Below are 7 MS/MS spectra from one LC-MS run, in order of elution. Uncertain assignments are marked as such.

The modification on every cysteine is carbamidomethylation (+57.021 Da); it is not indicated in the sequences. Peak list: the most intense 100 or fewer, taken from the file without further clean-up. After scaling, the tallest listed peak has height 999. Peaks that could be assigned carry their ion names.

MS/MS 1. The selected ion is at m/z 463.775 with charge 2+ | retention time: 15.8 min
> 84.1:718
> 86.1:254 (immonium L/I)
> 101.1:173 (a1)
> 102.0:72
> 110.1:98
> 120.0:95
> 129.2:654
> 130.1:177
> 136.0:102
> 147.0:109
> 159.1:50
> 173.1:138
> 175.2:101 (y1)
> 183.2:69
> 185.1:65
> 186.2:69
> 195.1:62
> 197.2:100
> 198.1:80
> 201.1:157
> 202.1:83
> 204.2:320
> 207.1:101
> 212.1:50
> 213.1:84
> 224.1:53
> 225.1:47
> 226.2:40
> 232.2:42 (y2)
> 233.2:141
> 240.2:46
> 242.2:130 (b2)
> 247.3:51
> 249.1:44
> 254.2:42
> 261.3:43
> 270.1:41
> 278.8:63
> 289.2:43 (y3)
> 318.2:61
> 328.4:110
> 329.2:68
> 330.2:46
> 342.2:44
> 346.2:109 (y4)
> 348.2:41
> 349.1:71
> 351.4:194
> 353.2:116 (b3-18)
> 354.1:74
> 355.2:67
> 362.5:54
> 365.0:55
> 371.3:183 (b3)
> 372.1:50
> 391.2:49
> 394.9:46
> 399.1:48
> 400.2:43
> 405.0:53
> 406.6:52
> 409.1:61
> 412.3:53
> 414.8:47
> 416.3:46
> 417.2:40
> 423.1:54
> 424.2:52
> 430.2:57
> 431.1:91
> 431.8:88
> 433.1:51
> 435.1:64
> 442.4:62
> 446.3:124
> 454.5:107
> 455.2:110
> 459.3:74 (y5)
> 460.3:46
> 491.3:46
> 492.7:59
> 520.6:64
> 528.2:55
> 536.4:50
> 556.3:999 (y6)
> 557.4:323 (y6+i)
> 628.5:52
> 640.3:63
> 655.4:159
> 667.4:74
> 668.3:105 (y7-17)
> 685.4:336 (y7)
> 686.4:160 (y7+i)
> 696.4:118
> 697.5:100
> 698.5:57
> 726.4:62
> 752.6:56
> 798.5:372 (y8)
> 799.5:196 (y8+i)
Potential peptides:
  KLEPLGGGR, almost certain, 99%
Mods: none; Theoretical neutral mass: 925.5345 Da; Organism: Toxoplasma gondii; Order not fixed by the main ion series: none

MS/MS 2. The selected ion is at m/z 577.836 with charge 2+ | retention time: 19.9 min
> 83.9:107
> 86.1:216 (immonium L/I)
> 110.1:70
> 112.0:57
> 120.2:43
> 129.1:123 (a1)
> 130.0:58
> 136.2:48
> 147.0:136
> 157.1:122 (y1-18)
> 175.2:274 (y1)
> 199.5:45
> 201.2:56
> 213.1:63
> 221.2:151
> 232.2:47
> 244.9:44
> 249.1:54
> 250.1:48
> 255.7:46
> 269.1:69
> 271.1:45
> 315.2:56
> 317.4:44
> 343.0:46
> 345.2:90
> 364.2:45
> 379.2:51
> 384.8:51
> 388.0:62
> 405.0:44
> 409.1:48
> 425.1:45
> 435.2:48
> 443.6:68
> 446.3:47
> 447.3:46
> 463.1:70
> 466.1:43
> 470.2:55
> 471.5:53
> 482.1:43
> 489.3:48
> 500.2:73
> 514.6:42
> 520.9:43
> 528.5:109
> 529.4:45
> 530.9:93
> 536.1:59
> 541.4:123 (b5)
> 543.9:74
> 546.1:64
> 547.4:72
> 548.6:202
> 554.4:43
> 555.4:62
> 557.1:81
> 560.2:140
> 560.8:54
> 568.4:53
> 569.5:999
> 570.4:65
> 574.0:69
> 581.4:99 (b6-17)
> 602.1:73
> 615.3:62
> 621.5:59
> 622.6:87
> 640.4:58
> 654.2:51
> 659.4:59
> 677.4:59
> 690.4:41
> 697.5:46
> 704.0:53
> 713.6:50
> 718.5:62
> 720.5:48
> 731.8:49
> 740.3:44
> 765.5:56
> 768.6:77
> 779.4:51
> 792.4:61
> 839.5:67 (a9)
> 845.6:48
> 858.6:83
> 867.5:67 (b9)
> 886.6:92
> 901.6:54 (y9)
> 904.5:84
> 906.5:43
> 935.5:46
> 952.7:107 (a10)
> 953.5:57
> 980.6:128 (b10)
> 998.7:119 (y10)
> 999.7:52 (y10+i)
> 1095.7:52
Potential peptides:
  RPGETGVAVLR, more likely than not, 75%

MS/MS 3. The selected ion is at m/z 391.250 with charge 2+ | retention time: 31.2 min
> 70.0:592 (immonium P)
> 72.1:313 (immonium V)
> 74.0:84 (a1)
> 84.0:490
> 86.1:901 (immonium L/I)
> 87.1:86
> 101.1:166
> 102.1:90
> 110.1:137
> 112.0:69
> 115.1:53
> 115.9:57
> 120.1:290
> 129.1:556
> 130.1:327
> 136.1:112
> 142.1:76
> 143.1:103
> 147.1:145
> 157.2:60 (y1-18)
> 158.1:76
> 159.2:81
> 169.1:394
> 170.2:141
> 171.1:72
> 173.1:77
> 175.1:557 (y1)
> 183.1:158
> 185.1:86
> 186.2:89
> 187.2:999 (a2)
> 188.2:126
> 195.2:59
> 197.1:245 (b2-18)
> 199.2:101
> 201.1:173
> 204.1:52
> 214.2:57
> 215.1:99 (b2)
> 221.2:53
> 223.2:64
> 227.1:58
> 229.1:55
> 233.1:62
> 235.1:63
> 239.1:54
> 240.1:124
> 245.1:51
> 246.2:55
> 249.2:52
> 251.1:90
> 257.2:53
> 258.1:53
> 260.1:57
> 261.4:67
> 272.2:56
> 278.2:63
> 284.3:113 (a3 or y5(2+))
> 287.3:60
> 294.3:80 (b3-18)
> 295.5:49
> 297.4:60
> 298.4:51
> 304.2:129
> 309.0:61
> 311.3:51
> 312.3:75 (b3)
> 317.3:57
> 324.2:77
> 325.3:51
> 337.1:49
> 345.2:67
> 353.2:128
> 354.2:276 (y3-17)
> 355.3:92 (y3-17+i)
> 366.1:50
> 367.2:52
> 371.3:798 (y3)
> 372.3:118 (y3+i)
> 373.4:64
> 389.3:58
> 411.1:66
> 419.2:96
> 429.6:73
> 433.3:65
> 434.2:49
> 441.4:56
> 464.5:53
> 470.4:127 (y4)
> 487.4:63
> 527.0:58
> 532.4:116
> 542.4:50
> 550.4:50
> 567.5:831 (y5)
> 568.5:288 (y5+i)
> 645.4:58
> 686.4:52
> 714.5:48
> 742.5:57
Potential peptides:
  TIPVPVR, about even, 55%

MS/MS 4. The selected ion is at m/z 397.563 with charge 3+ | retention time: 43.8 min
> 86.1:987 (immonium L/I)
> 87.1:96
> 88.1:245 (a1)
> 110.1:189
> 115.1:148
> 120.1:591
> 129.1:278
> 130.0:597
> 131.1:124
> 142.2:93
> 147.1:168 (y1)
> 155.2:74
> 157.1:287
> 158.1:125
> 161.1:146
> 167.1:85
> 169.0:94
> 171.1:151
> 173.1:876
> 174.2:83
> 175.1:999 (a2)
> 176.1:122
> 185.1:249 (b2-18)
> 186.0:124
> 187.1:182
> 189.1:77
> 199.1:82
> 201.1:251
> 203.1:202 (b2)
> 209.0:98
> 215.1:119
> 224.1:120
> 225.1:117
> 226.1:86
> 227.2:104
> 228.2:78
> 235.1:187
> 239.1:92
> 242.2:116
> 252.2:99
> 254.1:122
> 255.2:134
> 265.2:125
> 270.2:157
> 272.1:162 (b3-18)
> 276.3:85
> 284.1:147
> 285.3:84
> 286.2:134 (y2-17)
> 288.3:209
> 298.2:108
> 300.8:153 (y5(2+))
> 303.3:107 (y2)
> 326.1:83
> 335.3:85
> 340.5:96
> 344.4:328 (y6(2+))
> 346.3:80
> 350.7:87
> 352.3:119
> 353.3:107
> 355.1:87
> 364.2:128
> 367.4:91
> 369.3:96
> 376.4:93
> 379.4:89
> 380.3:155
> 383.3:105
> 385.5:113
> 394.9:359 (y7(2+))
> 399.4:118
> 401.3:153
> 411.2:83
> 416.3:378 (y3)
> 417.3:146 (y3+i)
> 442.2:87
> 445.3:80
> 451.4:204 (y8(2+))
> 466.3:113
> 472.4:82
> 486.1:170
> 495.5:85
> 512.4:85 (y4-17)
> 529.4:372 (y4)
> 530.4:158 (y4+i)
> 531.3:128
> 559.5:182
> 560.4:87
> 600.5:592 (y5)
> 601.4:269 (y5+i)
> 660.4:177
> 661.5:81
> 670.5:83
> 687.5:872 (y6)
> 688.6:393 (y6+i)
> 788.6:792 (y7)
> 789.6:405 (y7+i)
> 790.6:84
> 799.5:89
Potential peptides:
  DSSLTSALLRK, almost certain, 99%
Mods: none; Theoretical neutral mass: 1189.6667 Da; Organism: Toxoplasma gondii; Order not fixed by the main ion series: D1-S2

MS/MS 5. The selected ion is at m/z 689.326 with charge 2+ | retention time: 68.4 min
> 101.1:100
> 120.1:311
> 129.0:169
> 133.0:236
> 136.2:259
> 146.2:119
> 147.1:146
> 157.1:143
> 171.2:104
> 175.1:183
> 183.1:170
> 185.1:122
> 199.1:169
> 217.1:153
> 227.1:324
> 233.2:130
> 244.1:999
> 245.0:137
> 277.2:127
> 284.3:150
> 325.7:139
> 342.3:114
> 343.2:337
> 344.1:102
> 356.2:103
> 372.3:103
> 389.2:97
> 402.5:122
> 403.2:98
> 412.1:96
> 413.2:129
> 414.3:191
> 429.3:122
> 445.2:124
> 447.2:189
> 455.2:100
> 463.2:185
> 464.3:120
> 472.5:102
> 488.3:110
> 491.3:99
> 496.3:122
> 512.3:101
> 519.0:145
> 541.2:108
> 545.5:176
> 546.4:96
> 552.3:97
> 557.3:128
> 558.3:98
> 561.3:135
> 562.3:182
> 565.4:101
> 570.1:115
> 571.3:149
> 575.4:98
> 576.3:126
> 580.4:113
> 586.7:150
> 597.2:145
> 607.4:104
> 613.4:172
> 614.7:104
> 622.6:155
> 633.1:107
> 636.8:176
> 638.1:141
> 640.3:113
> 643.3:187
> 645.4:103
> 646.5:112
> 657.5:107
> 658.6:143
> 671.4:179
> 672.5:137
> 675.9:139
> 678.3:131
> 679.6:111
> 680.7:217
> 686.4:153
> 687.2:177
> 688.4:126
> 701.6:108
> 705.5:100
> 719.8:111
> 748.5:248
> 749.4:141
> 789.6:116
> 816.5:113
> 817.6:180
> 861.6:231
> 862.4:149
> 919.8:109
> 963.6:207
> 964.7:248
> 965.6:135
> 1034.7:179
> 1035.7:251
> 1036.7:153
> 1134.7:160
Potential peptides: unassigned

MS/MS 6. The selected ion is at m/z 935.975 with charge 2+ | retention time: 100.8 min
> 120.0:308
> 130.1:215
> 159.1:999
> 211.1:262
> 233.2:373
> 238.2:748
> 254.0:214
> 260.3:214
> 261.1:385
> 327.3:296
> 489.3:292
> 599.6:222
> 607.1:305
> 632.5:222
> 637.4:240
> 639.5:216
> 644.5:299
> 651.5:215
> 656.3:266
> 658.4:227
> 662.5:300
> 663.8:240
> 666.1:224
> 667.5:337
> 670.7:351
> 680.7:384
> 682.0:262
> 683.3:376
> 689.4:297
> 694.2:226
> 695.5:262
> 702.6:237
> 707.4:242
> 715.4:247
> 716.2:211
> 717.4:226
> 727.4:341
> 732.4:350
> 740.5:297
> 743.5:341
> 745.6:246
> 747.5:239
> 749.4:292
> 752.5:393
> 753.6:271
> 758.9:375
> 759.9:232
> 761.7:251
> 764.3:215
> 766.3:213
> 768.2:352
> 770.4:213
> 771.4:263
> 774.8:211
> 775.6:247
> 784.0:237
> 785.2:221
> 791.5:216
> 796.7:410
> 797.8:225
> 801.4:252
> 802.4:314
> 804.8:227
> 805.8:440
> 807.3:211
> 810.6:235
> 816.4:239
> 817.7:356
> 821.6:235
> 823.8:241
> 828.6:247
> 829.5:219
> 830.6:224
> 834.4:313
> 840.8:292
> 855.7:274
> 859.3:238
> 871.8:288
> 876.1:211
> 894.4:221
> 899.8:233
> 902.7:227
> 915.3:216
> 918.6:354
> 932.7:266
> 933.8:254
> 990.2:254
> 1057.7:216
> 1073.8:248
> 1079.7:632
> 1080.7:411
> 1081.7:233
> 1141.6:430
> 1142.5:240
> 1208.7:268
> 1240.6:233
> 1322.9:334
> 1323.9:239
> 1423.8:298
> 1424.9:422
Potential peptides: unknown

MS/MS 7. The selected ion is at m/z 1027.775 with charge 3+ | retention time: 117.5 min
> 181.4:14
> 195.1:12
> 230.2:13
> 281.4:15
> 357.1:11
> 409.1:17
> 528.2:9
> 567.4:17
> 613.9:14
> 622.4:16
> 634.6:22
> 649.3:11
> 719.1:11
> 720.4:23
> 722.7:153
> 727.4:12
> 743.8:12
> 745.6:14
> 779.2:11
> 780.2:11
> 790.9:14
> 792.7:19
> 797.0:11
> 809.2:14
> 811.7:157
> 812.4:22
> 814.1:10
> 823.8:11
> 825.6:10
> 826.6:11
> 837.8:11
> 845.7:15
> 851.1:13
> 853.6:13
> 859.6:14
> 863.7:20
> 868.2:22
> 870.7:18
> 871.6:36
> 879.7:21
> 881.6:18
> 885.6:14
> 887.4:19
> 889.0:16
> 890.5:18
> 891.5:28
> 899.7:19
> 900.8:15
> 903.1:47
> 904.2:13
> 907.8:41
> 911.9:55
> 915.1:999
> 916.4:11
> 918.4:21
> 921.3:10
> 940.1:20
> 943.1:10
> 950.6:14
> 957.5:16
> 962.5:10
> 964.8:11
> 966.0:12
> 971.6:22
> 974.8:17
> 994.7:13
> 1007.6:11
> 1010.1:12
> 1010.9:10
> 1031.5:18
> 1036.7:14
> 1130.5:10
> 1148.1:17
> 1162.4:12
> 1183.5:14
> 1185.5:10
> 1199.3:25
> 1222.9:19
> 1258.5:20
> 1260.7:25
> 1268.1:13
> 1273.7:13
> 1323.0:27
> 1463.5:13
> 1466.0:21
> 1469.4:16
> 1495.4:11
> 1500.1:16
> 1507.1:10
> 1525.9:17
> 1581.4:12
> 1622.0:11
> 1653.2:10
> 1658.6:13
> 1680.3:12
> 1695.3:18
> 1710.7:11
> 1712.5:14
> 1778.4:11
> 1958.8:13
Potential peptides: no confident match

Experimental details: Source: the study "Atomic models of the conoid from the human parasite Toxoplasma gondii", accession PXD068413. The sample analysed here came from Toxoplasma gondii. The digesting enzyme was trypsin. Instrument for these spectra: Orbitrap Eclipse. Fragment m/z values are accurate only to about 0.5.